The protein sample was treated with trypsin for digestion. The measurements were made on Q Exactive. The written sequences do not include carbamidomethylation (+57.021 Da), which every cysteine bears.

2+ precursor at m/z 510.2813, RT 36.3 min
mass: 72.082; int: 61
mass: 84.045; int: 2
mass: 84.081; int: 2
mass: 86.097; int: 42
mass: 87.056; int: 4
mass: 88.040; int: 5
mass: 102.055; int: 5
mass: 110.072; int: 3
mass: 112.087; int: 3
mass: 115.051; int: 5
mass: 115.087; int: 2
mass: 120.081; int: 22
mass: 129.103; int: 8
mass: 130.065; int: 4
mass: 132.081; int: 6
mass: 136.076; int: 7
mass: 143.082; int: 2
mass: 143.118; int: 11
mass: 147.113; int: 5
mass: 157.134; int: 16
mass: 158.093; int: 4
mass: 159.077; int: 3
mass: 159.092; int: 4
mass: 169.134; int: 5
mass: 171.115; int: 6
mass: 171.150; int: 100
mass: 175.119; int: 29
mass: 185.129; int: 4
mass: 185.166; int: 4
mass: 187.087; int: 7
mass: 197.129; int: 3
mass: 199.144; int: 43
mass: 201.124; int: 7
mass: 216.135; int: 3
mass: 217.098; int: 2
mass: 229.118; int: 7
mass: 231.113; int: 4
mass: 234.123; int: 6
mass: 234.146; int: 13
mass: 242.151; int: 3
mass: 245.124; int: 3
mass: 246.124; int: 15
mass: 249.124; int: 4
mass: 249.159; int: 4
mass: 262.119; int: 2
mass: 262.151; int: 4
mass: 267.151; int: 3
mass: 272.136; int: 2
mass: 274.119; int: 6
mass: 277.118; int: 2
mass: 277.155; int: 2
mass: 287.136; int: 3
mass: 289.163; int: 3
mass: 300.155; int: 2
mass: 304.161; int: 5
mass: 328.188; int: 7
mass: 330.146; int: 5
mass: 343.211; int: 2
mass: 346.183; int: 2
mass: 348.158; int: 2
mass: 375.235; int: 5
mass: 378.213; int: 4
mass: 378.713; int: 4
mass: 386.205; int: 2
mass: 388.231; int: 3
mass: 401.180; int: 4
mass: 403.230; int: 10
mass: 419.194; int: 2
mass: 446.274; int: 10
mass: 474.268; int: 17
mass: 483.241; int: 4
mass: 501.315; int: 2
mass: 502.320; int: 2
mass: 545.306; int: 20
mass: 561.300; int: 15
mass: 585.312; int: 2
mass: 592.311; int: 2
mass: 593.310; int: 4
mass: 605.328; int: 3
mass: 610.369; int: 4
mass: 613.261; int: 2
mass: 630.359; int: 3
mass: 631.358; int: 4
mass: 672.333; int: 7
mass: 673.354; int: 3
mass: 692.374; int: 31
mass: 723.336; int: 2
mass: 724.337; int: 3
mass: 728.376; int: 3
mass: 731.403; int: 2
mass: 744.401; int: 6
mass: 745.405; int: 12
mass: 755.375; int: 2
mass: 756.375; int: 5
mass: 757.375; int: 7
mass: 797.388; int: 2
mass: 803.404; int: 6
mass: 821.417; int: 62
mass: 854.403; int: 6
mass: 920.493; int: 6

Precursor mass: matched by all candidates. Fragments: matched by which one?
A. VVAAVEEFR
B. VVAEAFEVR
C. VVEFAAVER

C = VVEFAAVER.

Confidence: almost certain, 99%
Fragment matches: 72.082: immonium V | 84.045: immonium E-H2O | 102.055: immonium E | 112.087: immonium R-NH3 | 115.087: int AA-CO | 120.081: immonium F | 143.082: int AA | 143.118: int AV-CO | 158.093: y(1)-NH3+ | 171.115: int AV | 171.150: a(2)+ | 175.119: y(1)+ | 199.144: b(2)+ | 201.124: int VE-CO | 229.118: int VE | 242.151: int AAV | 249.124: int EF-CO | 277.118: int EF | 287.136: y(2)-NH3+ | 304.161: y(2)+ | 328.188: b(3)+ | 330.146: int EFA-H2O | 348.158: int EFA | 386.205: y(3)-NH3+ | 403.230: y(3)+ | 419.194: int EFAA | 474.268: y(4)+ | 545.306: y(5)+ | 692.374: y(6)+ | 803.404: y(7)-H2O+ | 821.417: y(7)+ | 920.493: y(8)+
Likely interfering peptide: ALDREPDGLDALSR (3+, m/z 509.93): 185.129: b(2)+ | 262.151: y(2)+ | 300.155: b(3)+ | 375.235: y(3)+ | 446.274: y(4)+ | 561.300: y(5)+ | 731.403: y(7)+ | 854.403: b(8)+